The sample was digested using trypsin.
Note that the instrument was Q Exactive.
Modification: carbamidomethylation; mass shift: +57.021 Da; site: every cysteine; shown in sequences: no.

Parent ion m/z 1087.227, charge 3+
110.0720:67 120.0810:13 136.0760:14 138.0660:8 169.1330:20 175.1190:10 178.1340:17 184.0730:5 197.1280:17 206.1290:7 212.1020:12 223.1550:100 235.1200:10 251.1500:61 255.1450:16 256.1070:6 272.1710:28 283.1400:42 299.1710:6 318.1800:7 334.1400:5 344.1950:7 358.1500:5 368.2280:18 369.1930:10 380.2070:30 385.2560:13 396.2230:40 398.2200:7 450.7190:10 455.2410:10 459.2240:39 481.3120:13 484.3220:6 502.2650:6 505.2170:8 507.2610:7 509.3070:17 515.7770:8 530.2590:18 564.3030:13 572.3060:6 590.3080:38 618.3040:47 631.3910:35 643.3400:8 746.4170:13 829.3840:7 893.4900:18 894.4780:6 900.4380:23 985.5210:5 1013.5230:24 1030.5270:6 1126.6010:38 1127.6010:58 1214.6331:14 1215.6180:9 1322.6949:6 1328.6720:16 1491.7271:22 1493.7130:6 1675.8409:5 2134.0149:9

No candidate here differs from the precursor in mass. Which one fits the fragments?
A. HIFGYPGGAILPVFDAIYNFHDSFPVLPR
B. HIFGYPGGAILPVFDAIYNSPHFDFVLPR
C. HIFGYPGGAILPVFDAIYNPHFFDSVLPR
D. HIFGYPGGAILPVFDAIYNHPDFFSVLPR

It is B, HIFGYPGGAILPVFDAIYNSPHFDFVLPR. b and y ions matched: 18 for A, 23 for B, 18 for C and 18 for D.

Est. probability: 99%
What each peak is:
mz,ion
223.1550,a2
110.0720,H immonium
251.1500,b2
1127.6010,y9
618.3040,b5
283.1400,PGGA internal
396.2230,PGGAI internal
459.2240,PVFD internal
590.3080,a5
1126.6010,b11
631.3910,y5
380.2070,b3-18
272.1710,y2
1013.5230,b10
900.4380,b9
1491.7271,y12
169.1330,PV-28 internal
530.2590,PVFDA internal
893.4900,y7
368.2280,y3-17
197.1280,PV internal
509.3070,PGGAIL internal
255.1450,y2-17
1328.6720,y11
136.0760,Y immonium
1214.6331,y10
385.2560,y3
120.0810,F immonium
746.4170,y6
564.3030,y9^2
212.1020,PGG internal
175.1190,y1
455.2410,b4
235.1200,PH internal
450.7190,b9^2
515.7770,y8^2
643.3400,PVFDAI internal
507.2610,b10^2
344.1950,PVF internal
398.2200,b3
318.1800,IFG internal
299.1710,GGAI internal
484.3220,y4
334.1400,FDA internal
985.5210,a10
1675.8409,y14